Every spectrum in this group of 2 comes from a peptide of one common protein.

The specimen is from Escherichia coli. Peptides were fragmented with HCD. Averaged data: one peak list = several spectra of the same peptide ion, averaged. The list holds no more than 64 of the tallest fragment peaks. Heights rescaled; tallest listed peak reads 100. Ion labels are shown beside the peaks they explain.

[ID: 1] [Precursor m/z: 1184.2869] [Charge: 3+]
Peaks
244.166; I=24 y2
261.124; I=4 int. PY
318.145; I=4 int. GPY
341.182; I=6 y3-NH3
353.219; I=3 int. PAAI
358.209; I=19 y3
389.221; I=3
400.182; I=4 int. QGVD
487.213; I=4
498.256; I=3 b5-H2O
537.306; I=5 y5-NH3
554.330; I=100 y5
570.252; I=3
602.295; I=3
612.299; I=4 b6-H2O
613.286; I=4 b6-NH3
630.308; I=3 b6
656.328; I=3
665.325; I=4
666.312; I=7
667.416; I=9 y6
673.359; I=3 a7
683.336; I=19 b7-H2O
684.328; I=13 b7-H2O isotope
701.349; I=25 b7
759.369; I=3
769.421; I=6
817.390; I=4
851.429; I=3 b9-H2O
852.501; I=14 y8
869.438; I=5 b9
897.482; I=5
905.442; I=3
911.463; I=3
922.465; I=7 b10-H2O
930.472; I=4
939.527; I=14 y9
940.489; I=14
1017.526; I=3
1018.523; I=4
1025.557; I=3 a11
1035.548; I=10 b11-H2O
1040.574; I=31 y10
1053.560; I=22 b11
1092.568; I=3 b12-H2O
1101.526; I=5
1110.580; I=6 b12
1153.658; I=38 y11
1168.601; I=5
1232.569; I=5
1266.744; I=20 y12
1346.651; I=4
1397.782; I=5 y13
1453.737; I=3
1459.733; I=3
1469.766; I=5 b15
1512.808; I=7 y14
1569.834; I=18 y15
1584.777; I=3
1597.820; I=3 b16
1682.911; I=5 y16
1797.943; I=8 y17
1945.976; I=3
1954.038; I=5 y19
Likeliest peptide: TIATENAPAAIGPYVQGVDLGN(deam)MIITSGQIPVNPK, probability 99%

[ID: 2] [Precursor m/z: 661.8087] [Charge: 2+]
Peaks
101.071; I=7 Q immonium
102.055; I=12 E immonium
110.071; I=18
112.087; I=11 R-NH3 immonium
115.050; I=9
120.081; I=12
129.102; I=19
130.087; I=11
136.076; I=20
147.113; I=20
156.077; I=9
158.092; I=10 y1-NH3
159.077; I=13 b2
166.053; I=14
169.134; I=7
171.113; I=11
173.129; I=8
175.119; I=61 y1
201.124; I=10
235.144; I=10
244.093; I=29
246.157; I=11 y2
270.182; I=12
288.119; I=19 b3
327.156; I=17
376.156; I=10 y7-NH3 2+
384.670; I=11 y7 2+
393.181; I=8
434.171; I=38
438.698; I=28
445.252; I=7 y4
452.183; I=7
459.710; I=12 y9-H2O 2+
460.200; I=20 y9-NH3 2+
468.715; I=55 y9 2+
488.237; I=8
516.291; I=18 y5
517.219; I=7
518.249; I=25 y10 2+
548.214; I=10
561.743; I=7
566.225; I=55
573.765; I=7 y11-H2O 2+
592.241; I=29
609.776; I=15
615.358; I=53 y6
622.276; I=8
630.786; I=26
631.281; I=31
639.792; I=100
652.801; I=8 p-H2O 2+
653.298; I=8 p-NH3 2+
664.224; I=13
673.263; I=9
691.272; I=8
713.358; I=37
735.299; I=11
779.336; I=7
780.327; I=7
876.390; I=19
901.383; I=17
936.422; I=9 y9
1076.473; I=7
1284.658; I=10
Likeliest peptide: TGEVPADVAAQAR plus a potassium ion in place of a proton (+37.956 Da), site not determined, probability 99%

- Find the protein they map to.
  2-iminobutanoate/2-iminopropanoate deaminase (ridA, P0AF93).

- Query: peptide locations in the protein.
  TIATENAPAAIGPYVQGVDLGNMIITSGQIPVNPK (4-38), TGEVPADVAAQAR (39-51).

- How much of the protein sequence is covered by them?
  Sequence coverage is 38% (48 of 128 residues).